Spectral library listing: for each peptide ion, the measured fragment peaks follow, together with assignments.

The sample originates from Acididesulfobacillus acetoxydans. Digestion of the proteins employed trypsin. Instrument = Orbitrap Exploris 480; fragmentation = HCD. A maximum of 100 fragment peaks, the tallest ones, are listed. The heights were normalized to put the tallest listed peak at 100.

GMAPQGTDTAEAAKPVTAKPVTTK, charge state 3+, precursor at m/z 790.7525
101.071,4% <immonium Q>
104.839,2%
104.895,2%
113.071,12%
115.087,5%
115.742,2%
117.402,2%
129.103,37% <y1-18>
141.104,3% <internal AP-28>
147.114,2% <y1>
161.075,22% <a2>
169.098,3% <internal AP>
169.135,2% <internal PV-28>
189.070,40% <b2>
197.130,2% <internal PV>
198.125,4% <internal PQ-28>
200.140,5% <internal AK>
215.086,3%
226.120,20% <internal PQ>
248.163,2% <y2>
260.107,13% <b3>
283.142,3% <internal PQG>
297.157,2% <internal APQ>
298.179,2% <internal PVT>
349.210,6% <y3>
384.192,2% <internal PQGT>
436.193,2%
497.306,3%
499.217,8% <internal PQGTD>
512.320,2% <y10-18^2>
521.322,23% <y10^2>
545.332,21% <y5>
584.291,2%
585.375,4% <y11^2>
585.868,3%
600.267,2% <internal PQGTDT>
646.273,2%
656.404,2% <y13^2>
656.907,3%
661.684,2%
666.032,3%
666.367,7%
671.303,3%
672.032,3%
673.430,3% <y6>
689.712,2%
692.705,5%
693.389,2%
698.385,10%
698.714,23%
704.388,100% <y21^3>
717.310,3%
720.925,3% <y14^2>
722.065,2%
722.402,3%
728.066,17% <y22^3>
744.466,4% <y7>
756.459,3% <y15^2>
779.415,2%
783.914,2%
784.410,2%
800.347,6%
806.974,6% <y16^2>
845.526,7% <y8>
853.380,2%
854.369,2%
864.490,6% <y17^2>
871.380,7%
882.485,2%
915.010,6% <y18^2>
924.411,4%
925.401,3%
934.522,4% <y19-18^2>
935.010,4% <y19-17^2>
942.422,16%
943.525,46% <y19^2>
983.023,2%
990.042,2%
998.558,3% <y20-18^2>
999.040,11% <y20-17^2>
1007.550,13% <y20^2>
1012.545,2%
1013.477,3%
1023.625,2% <y10-18>
1038.553,2%
1039.069,3%
1041.636,53% <y10>
1047.086,4% <y21-18^2>
1047.574,7% <y21-17^2>
1048.061,5%
1056.084,49% <y21^2>
1057.550,9%
1070.518,8%
1091.606,5% <y22^2>
1092.096,7%
1169.736,5% <y11>
1240.764,4% <y12>
1241.786,2%
1311.808,3% <y13>
1566.817,2%
Confidence: high, 99%

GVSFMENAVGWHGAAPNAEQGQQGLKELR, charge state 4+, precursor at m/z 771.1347
101.071,7% <immonium Q>
104.053,9% <immonium M>
105.284,5%
108.545,5%
110.072,9% <immonium H>
110.981,5%
113.300,5%
120.081,23% <immonium F>
129.103,100% <a2>
136.077,10%
143.120,6%
147.114,7%
157.098,26% <b2>
175.120,18% <y1>
191.783,5%
201.125,20%
207.114,22%
226.120,13% <b3-18>
229.120,17%
230.118,6%
233.300,5%
235.109,15%
240.136,8% <internal AAP>
244.132,18% <b3>
251.120,7%
253.361,6%
261.093,7%
288.206,14% <y2>
394.713,14%
514.796,8% <y9^2>
545.349,7% <y4>
570.318,7% <y10-17^2>
570.822,8% <y10-17^2 M+1>
578.822,7% <y10^2>
616.698,8%
617.370,11%
634.878,6%
643.324,6%
657.335,10%
692.881,7%
695.371,9%
715.467,11%
716.364,12% <y20^3>
726.007,7%
731.679,6%
733.384,7%
746.350,14%
749.734,8%
749.906,19%
757.353,7%
759.735,8%
762.414,8%
765.067,14%
765.412,25%
765.745,40%
766.397,14%
767.146,17%
767.363,10%
773.392,7%
784.420,20% <y14^2>
788.421,29%
805.420,7%
811.090,16% <y23^3>
814.486,23%
820.440,7%
826.490,7% <y7-17>
838.417,10%
842.445,8%
848.438,12%
848.761,12%
854.096,20% <y24^3>
854.765,35%
870.467,8%
870.950,12%
875.200,9%
883.965,23% <y17^2>
897.778,31% <y25^3>
906.469,17%
924.156,8%
924.546,12%
930.202,8%
930.524,10%
941.975,12%
947.135,9%
952.494,26% <y18^2>
972.010,7%
975.822,12% <y27^3>
985.496,18%
1016.539,11%
1017.527,11%
1028.595,17% <y9>
1035.538,19%
1036.026,8%
1042.039,17%
1074.051,19% <y20^2>
1124.087,7%
1124.552,15%
1156.657,9% <y10>
1216.619,8%
Confidence: high, 99%

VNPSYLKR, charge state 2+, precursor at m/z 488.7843
101.072,3%
109.739,1%
110.072,3%
112.088,1% <immonium R-17>
127.087,3%
129.103,10%
130.087,1%
136.077,3% <immonium Y>
141.103,2%
147.114,4%
157.099,3% <internal PS-28>
169.098,11%
175.089,1%
175.120,22% <y1>
185.094,4% <internal PS>
186.125,10% <a2>
197.093,11% <b2-17>
197.129,1%
212.105,1% <internal NP>
214.119,20% <b2>
223.156,2%
231.628,1%
244.131,2%
246.184,3%
251.152,4%
271.145,1%
286.190,2% <y2-17>
303.217,3% <y2>
306.492,1%
319.165,1%
321.180,2%
330.147,2% <internal PSY-18>
333.704,3% <y5^2>
340.162,2%
348.157,2% <internal PSY>
358.227,2%
361.188,4%
373.223,3% <y6-18^2>
382.228,63% <y6^2>
384.205,1%
408.223,1%
416.302,4% <y3>
421.733,1%
430.245,1% <y7-18^2>
430.739,5% <y7-17^2>
439.250,9% <y7^2>
444.739,2%
449.767,1%
462.244,2%
470.337,1%
471.317,8%
479.277,2%
480.282,2%
480.771,1%
513.960,1%
579.363,13% <y4>
589.332,1%
590.305,5%
616.324,1%
648.378,1%
660.588,1%
661.293,2%
666.395,22% <y5>
673.348,5%
676.380,2%
745.448,2%
746.421,5% <y6-17>
747.407,1%
760.374,10%
762.401,4%
763.449,100% <y6>
773.450,2%
860.469,3% <y7-17>
861.455,1%
877.496,4% <y7>
888.455,8%
889.478,3%
Confidence: high, 99%